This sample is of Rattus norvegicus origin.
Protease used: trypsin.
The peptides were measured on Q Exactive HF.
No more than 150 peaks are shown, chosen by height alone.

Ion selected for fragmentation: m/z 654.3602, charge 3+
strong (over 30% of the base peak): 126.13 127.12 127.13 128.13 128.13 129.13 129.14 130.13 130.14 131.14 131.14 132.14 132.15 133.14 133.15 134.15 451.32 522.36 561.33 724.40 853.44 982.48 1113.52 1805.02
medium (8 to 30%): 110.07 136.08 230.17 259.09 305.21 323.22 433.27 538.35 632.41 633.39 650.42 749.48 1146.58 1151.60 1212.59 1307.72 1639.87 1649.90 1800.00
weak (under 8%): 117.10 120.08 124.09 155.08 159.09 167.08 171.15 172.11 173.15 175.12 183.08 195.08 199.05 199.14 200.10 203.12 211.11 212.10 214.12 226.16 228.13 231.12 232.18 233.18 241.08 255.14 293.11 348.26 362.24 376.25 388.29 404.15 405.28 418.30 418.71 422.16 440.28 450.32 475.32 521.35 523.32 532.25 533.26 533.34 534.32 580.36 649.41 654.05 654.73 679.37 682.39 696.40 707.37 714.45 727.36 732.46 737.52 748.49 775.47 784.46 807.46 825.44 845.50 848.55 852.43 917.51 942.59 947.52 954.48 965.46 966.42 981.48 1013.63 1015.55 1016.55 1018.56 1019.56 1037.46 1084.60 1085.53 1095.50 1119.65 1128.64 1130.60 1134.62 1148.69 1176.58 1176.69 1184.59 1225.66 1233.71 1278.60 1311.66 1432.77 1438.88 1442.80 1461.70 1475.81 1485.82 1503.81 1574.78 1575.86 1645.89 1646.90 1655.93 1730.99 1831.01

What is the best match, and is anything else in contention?
[+304.2071]-QQYEEMVVQAK[+304.2071]
P(correct): 0.99

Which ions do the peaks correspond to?
126.13,reporter ion
127.12,reporter ion
127.13,reporter ion
128.13,reporter ion
128.13,reporter ion
129.13,reporter ion
129.14,reporter ion
130.13,reporter ion
130.14,reporter ion
131.14,reporter ion
131.14,reporter ion
132.14,reporter ion
132.15,reporter ion
133.14,reporter ion
133.15,reporter ion
134.15,reporter ion
136.08,imm. Y
171.15,int VV-CO
172.11,int QA-CO
199.14,int VV
200.10,int QA
203.12,int MV-CO
226.16,y1²⁺
228.13,int VQ
231.12,int MV
241.08,int EE-H2O
259.09,int EE
293.11,int YE
305.21,cleaved tag
404.15,int YEE-H2O
405.28,a1
422.16,int YEE
433.27,b1
451.32,y1
522.36,y2
533.34,a2
561.33,b2
632.41,y3-H2O
633.39,y3-NH3
650.42,y3
696.40,a3
707.37,b3-NH3
724.40,b3
732.46,y4-NH3
749.48,y4
825.44,a4
848.55,y5
853.44,b4
954.48,a5
965.46,b5-NH3
982.48,b5
1085.53,a6
1113.52,b6
1184.59,a7
1212.59,b7
1311.66,b8

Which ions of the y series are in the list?
y1, y2, y3, y4 and y5.